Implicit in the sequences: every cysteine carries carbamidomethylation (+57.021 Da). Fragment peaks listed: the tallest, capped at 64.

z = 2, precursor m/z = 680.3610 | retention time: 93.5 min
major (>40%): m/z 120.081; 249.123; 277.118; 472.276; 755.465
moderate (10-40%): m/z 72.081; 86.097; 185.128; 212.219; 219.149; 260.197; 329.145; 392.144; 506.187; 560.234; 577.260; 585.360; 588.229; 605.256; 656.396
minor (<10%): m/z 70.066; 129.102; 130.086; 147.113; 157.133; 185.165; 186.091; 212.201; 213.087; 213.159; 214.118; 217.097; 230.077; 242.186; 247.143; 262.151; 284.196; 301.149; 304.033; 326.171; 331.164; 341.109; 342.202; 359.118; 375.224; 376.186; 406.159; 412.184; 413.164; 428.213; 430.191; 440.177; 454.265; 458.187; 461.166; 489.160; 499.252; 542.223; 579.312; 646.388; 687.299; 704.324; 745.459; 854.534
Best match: FEDNVVAIPDLK
Match probability: 99%
Also possible: none
Elemental formula: C62H98N14O20 | Calculated monoisotopic mass: 1358.7082 Da | Mass error: -0.5 ppm | Matched intensity: 82% | Bond coverage: 10 of 11 | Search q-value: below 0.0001 | Protein: Glycerol-3-phosphate dehydrogenase [NAD(+)] (CNAG_00121, J9VD92) | Organism: Cryptococcus neoformans
Annotated peaks:
- 70.066: P immonium
- 72.081: V immonium
- 86.097: L/I immonium
- 120.081: F immonium
- 129.102: y1-H2O+
- 130.086: y1-NH3+
- 147.113: y1+
- 157.133: internal AI-CO
- 185.128: internal AI
- 213.087: internal PD
- 214.118: internal NV
- 230.077: internal DN
- 242.186: y2-H2O+
- 249.123: a2+
- 260.197: y2+
- 277.118: b2+
- 284.196: internal VAI
- 326.171: internal IPD
- 329.145: internal DNV
- 341.109: internal EDN-H2O
- 359.118: internal EDN
- 375.224: y3+
- 392.144: b3+
- 428.213: internal DNVV
- 454.265: y4-H2O+
- 458.187: internal EDNV
- 472.276: y4+
- 489.160: b4-NH3+
- 506.187: b4+
- 577.260: a5+
- 585.360: y5+
- 588.229: b5-NH3+
- 605.256: b5+
- 656.396: y6+
- 687.299: b6-NH3+
- 704.324: b6+
- 755.465: y7+
- 854.534: y8+

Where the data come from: Organism(s): Cryptococcus neoformans VNI. Cells were broken by bead beating in lysis buffer and the cytoplasmic extract was cleaned on a concentrator gel. Proteins were reduced, alkylated and digested in-gel with trypsin. Label-free nanoLC-MS/MS was run on an EASY-nLC1000 with a Q Exactive HF. For digestion, trypsin was used. The mass spectrometer used for acquisition was Q Exactive HF.